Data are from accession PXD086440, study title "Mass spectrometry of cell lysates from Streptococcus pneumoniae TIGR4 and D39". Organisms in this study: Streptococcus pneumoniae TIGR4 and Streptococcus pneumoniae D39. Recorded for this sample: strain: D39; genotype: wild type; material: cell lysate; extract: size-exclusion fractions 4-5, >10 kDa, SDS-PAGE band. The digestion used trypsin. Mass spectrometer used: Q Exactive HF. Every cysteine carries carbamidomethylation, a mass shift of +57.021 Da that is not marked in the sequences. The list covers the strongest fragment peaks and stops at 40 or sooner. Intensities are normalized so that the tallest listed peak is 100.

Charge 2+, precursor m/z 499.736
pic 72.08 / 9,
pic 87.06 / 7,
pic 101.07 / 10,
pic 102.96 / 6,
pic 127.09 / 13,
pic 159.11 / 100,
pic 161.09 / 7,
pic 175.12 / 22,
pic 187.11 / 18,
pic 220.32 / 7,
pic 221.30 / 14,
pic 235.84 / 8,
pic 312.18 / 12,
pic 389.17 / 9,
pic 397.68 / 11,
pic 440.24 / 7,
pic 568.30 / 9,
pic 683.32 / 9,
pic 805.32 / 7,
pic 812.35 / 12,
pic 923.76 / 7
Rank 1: SVEDQQHR (high)
Modified residues: none
Elemental formula: C39H63N15O16
Theoretical neutral mass: 997.4577 Da
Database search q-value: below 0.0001
Source protein: Phospho-2-dehydro-3-deoxyheptonate aldolase (SPD_1511, A0A0H2ZQ82)
Protein positions: 161-168
Protein's organism: Streptococcus pneumoniae
Order taken from the database: S1-V2
Peak annotations:
175.12,y1
312.18,y2
440.24,y3
568.30,y4
683.32,y5
812.35,y6
187.11,b2
397.68,y6-H2O 2+
159.11,a2
72.08,imm(V)
101.07,imm(Q)